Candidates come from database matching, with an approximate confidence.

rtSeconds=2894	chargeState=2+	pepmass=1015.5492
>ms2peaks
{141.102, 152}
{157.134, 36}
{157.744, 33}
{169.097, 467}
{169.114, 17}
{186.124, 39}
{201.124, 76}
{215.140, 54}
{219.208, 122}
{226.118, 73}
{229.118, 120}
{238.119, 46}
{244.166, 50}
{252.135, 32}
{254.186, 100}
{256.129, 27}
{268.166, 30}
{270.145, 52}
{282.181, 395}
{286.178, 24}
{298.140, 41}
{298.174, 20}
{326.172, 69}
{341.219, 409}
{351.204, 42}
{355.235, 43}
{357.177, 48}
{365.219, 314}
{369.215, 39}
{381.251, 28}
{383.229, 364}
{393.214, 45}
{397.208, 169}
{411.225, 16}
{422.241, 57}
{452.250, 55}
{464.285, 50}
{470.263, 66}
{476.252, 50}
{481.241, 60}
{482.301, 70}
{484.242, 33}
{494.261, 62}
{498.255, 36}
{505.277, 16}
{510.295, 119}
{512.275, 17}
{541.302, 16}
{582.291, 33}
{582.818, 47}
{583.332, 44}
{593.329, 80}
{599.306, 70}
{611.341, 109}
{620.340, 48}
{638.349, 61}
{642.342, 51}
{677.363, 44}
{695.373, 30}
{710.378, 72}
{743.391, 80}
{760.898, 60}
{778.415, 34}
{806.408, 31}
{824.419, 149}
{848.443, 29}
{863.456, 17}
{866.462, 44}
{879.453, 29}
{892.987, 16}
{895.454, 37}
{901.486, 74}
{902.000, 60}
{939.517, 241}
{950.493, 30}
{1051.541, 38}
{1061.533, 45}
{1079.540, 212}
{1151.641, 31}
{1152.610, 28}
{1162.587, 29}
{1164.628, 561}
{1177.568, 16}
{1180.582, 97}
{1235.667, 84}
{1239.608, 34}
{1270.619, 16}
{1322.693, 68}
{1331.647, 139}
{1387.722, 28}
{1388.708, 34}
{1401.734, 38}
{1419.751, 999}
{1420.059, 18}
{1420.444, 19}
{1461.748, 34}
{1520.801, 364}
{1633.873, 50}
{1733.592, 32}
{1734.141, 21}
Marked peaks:
y2 +PK	244.166
y3 +P	341.219
y4 +E	470.263
y5 +A	541.302
y6 +T	642.342
y7 +T	743.391
y9 +PV	939.517
y11 +PQ	1164.628
y11^2	582.818
y12 +A	1235.667
y13 +S	1322.693
y14 +P	1419.751
y14^2	710.378
y15 +T	1520.801
y15^2	760.898
y16 +I	1633.873
y18^2 +PA	901.486
b2 +VE	229.118
b3 +P	326.172
b4 +A	397.208
b5 +I	510.295
b6 +T	611.341
b9 +PSA	866.462
y4-18	452.250
y14-18	1401.734
b6-18	593.329
b9-18	848.443
a2	201.124
a3	298.174
a4	369.215
a5	482.301
int. PA-28	141.102
int. PA	169.097
int. IT	215.140
int. PQ	226.118
int. PSA-18	238.119
int. PSA	256.129
int. AIT-18	268.166
int. PAI	282.181
int. AIT	286.178
int. EPA	298.140
int. TPSA	357.177
int. PAIT	383.229
int. EPAI	411.225
int. PQPV	422.241
int. PSAPQ	481.241
int. PVTTAE	599.306
Suggested sequence: VEPAITPSAPQPVTTAEPPK (high)
PTMs: none
Mass error: +5.3 ppm
Bond coverage: 15 of 19
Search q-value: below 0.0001
Source protein: Transcription factor BTF3 (uncNacbeta, Q9VPR2)
Position in protein: 404-423
Order taken from the database: V1-E2, P10-Q11, P12-V13, P19-K20

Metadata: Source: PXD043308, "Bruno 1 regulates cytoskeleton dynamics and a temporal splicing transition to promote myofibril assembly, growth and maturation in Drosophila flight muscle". Organism: Drosophila melanogaster. The sample: material: flight muscle. Peptides were generated by digestion with trypsin. Tandem mass spectra were obtained on Q Exactive HF by means of HCD fragmentation.